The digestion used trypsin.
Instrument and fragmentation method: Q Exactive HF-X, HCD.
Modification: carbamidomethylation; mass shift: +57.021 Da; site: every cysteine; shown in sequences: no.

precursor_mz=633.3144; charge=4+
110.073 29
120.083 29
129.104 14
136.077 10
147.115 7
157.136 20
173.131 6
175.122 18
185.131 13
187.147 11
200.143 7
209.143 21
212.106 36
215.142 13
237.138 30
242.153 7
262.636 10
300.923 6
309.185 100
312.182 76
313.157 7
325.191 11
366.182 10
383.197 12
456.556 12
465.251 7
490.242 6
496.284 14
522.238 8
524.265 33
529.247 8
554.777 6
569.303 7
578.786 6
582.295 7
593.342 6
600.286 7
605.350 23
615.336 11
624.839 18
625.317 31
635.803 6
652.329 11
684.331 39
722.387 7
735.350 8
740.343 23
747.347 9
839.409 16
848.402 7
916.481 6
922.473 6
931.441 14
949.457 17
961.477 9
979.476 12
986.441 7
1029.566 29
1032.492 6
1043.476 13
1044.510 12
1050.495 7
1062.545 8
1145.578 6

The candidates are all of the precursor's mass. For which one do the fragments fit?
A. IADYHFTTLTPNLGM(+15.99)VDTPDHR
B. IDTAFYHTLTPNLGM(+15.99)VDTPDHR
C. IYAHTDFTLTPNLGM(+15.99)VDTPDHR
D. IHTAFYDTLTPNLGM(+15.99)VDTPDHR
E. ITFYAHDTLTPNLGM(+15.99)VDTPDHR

The answer is IADYHFTTLTPNLGM(+15.99)VDTPDHR, option A. Matched b and y ions: 23 for A, 20 for B, 20 for C, 20 for D and 21 for E.

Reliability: almost certain
Labelled peaks:
- Imm-H, 110.073
- Imm-F, 120.083
- Imm-Y, 136.077
- a2, 157.136
- y1, 175.122
- b2, 185.131
- internal-TL-CO, 187.147
- internal-PN, 212.106
- internal-TL, 215.142
- y4++, 262.636
- y2, 312.182
- y5++, 313.157
- internal-PNL, 325.191
- y12+++, 456.556
- y13+++, 490.242
- y9++, 522.238
- y4, 524.265
- y10++, 578.786
- b10++, 582.295
- b5, 600.286
- y5, 625.317
- y11++, 635.803
- y12-CH4SO++, 652.329
- y12++, 684.331
- y6, 740.343
- b6, 747.347
- y7, 839.409
- b7, 848.402
- b8-H2O, 931.441
- b8, 949.457
- y9-CH4SO, 979.476
- y8, 986.441
- y9, 1043.476
- b9-H2O, 1044.510
- b9, 1062.545
- b10-H2O, 1145.578